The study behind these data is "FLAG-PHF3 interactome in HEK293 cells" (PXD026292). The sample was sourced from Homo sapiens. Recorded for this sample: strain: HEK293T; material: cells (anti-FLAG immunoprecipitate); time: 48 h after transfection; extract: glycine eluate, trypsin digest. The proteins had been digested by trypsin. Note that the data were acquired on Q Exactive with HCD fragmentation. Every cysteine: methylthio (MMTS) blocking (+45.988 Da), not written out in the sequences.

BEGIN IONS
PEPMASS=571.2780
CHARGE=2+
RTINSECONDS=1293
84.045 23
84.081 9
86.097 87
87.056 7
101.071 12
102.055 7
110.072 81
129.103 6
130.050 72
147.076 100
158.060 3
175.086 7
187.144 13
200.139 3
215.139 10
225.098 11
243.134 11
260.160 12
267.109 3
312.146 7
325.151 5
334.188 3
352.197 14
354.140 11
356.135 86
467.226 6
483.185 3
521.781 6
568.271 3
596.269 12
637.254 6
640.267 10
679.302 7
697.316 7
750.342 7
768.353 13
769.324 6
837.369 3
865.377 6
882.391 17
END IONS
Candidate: IESHETANLQ 99%
PTMs: none; Calculated monoisotopic mass: 1140.5411 Da; Matched intensity: 74%; Backbone bonds with an ion: 7 of 9; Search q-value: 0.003; Protein's organism: Homo sapiens; Order taken from the database: I1-E2, S3-H4
Assigned peaks:
immonium E-H2O: 84.045
immonium L/I: 86.097
immonium N: 87.056
immonium Q: 101.071
immonium E: 102.055
immonium H: 110.072
y1-NH3+: 130.050
y1+: 147.076
a2+: 215.139
int SH: 225.098
b2+: 243.134
y2+: 260.160
int HE: 267.109
int ESH: 354.140
b4+: 467.226
int ESHE: 483.185
a5+: 568.271
b5+: 596.269
b6-H2O+: 679.302
b6+: 697.316
b7-H2O+: 750.342
b7+: 768.353
b8-NH3+: 865.377
b8+: 882.391